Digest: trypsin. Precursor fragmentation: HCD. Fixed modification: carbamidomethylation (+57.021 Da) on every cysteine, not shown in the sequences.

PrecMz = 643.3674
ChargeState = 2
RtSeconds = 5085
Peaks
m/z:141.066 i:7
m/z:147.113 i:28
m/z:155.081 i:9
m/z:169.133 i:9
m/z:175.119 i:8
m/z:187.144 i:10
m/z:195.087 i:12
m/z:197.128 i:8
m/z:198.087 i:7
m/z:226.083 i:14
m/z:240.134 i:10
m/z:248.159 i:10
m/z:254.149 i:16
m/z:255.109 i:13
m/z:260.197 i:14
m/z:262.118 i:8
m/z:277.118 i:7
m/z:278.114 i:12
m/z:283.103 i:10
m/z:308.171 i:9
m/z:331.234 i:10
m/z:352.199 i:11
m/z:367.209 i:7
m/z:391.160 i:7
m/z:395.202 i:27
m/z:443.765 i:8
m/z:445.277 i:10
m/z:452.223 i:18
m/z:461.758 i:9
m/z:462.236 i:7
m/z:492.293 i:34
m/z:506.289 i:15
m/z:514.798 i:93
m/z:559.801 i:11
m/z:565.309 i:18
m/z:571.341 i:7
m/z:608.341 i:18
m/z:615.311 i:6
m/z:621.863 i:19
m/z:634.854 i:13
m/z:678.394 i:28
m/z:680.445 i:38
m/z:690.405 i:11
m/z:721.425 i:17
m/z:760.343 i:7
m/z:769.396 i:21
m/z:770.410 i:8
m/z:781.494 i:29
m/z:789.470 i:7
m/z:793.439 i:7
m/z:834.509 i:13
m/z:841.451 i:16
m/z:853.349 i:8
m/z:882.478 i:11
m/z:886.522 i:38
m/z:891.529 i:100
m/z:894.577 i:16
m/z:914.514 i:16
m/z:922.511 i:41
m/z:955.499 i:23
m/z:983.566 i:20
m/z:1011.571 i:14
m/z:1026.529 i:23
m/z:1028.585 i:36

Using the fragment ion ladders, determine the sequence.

The uncharged mass of the precursor at m/z 643.3674 (2+) is 1284.720 Da.

Take water plus a proton (19.018) as the start and read the y series from the C-terminus:
y1 147.113: +128.095 = K
y2 260.197: +113.084 = L/I
y3 331.234: +71.037 = A
y4 445.277: +114.043 = N
y5 608.341: +163.064 = Y
y6 721.425: +113.084 = L/I
y7 834.509: +113.084 = L/I
y8 891.529: +57.020 = G
y9 1028.585: +137.056 = H
Last y ion to MH+: 257.14 = a mass that would fit E + K, or R + T

From a start of one proton (1.007), the b ions read from the N-terminal end:
b? 395.202: +394.195 = a gap (residues unknown)
b? 452.223: +57.021 = G
b? 565.309: +113.086 = L/I
b? 678.394: +113.085 = L/I
b? 841.451: +163.057 = Y
b? 955.499: +114.048 = N
b? 1026.529: +71.030 = A
Spacing between the final b ion and MH+ minus water: 241.19 = a mass that would fit K + L/I

Reading, N- to C-terminus: {257.14}HGLLYNALK (unresolved stretches are given as masses). L stands for leucine or isoleucine, which have the same mass.

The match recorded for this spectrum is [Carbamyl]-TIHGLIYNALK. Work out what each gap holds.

257.14 Da is [Carbamyl]-TI, whose residues add up to 257.138.
Calculated mass 1284.719 Da; observed 1284.720 Da.

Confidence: 0.99
Identified fragments:
mz,ion
147.113,y1
260.197,y2
331.234,y3
445.277,y4
608.341,y5
721.425,y6
834.509,y7
891.529,y8
1028.585,y9
514.798,y9(2+)
571.341,y10(2+)
395.202,b3
452.223,b4
565.309,b5
678.394,b6
841.451,b7
955.499,b8
1026.529,b9
1011.571,y9-17
506.289,y9-17(2+)
240.134,b2-18
367.209,a3
634.854,precursor-17(2+)
195.087,internal HG
278.114,internal YN
308.171,internal IHG
462.236,internal IYNA